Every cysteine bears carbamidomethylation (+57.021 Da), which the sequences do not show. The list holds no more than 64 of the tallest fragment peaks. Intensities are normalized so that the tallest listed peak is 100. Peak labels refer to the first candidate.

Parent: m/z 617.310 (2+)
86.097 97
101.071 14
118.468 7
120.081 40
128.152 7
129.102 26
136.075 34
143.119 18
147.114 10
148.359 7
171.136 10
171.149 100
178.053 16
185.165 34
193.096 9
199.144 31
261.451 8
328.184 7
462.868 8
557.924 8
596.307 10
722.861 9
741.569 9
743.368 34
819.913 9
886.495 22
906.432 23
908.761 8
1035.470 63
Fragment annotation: 147.114 y1, 596.307 y5, 743.368 y6, 906.432 y7, 1035.470 y8, 199.144 b2, 328.184 b3, 129.102 y1-H2O, 171.149 a2, 120.081 F immonium, 136.075 Y immonium
Matches: {"VVEYFANYTK": "99%"}
Molecular formula: C59H84N12O17
Calculated monoisotopic mass: 1232.6077 Da
Backbone bonds with an ion: 5 of 9
Observed mass: 1232.605 Da
Residues the ladder does not order: A6-T9

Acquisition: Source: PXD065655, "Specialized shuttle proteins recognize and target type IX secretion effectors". The material is from Flavobacterium johnsoniae. Recorded for this sample: strain: CJ1827 (streptomycin-resistant derivative of ATCC 17061); material: cell lysate; medium: Casitone Yeast Extract (CYE); extract: anti-GFP co-immunoprecipitation after DSSO cross-linking. Protease used: trypsin. The mass spectrometer was Q Exactive Plus. Processing: isotope clusters collapsed and converted to charge 1; other peaks left as measured.